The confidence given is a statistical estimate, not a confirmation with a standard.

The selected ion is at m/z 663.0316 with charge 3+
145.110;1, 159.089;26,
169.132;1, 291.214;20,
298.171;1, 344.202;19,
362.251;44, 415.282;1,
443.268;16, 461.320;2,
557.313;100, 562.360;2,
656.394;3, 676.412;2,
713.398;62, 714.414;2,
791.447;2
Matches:
- [+144.1021]-AQVNVGPVTWDNTVAK[+144.1021] | secure
Formula: C83[13C]6H143N23[15N]2O26 | Bond coverage: 11 of 15 | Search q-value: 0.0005 | Organism: Corchorus olitorius | Measured neutral mass: 1986.073 Da
Fragment ions:
291.21: y1
362.25: y2
461.32: y3
562.36: y4
676.41: y5
791.45: y6
344.20: b2
443.27: b3
557.31: b4
656.39: b5
713.40: b6
415.28: a3
159.09: imm(W)
145.11: whole tag

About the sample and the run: The sample derives from Corchorus olitorius. Sample details: run type: fraction series; material: seedling extracellular matrix; extract: CaCl2-extracted cell wall proteins; itraq mix: uninfected control (114), Macrophomina phaseolina infected 24 h (115), 48 h (116), 96 h (117); fraction: SCX fraction 3. Cleavage enzyme: trypsin. What were the spectra measured on? TripleTOF 6600.